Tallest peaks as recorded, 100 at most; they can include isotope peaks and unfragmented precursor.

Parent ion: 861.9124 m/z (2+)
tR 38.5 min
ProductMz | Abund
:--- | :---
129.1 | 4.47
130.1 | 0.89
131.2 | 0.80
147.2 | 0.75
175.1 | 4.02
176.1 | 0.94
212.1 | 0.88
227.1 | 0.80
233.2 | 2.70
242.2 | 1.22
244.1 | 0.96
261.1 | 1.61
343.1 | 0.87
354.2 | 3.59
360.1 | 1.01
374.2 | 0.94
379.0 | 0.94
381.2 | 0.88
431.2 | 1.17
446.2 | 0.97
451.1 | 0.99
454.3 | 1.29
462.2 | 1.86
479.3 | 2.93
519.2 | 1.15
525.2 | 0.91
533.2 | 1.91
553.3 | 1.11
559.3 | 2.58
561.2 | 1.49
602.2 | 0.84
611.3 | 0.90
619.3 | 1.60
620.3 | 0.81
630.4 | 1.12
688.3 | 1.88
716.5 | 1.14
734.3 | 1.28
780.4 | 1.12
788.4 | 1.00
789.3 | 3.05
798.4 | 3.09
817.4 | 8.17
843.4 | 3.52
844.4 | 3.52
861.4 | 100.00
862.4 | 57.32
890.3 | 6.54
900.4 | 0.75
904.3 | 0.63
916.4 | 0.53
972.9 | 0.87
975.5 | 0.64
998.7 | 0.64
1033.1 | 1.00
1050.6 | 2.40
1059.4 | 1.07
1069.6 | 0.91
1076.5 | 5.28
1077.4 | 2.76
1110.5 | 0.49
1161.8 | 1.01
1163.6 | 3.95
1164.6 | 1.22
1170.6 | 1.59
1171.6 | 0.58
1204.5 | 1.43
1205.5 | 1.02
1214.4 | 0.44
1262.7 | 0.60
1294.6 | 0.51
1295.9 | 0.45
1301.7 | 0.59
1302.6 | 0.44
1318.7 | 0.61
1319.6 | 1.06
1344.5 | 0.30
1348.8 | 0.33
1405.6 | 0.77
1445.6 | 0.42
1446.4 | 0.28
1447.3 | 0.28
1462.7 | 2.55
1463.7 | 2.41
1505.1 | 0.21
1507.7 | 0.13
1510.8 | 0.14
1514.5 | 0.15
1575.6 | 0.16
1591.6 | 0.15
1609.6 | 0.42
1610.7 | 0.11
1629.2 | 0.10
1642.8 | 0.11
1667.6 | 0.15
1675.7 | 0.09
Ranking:
  IFGSNQWTTEQQQR, 0.99
Mods: none
Chemical formula: C74H111N23O25
Matched intensity: 17%
Taxon: Xenopus laevis
Precursor neutral mass: 1721.810 Da
Order not shown by the fragments: none
Fragment matches:
- y7, 890.3
- y8, 1076.5
- y1, 175.1
- y6, 789.3
- y8 iso1, 1077.4
- a2, 233.2
- y4, 559.3
- y12, 1462.7
- y12 iso1, 1463.7
- y5, 688.3
- b2, 261.1
- a6, 619.3
- y9, 1204.5
- y3, 431.2
- b5, 519.2
- y8-NH3, 1059.4
- y9 iso1, 1205.5
- y7^2, 446.2
- b2-NH3, 244.1
- y11, 1405.6
- y10, 1318.7
- y10-NH3, 1301.7
- b8-H2O, 916.4
- y10-NH3 iso1, 1302.6
- y12-NH3, 1445.6
- y13, 1609.6
- y12-NH3 iso1, 1446.4
- y13 iso1, 1610.7

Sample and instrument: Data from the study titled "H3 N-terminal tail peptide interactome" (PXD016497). The analysed material came from Xenopus laevis. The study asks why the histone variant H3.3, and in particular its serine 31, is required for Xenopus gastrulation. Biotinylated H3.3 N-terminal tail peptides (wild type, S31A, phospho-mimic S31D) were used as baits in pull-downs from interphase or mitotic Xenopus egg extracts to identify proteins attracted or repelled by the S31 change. Experimental condition: material: egg extract; extract: biotinylated H3.3 N-terminal tail peptide pull-down, streptavidin beads. Digest: trypsin. The measurements used Orbitrap Fusion as the mass spectrometer and HCD for fragmentation. Low-resolution MS/MS; allow 0.5 m/z on fragment masses.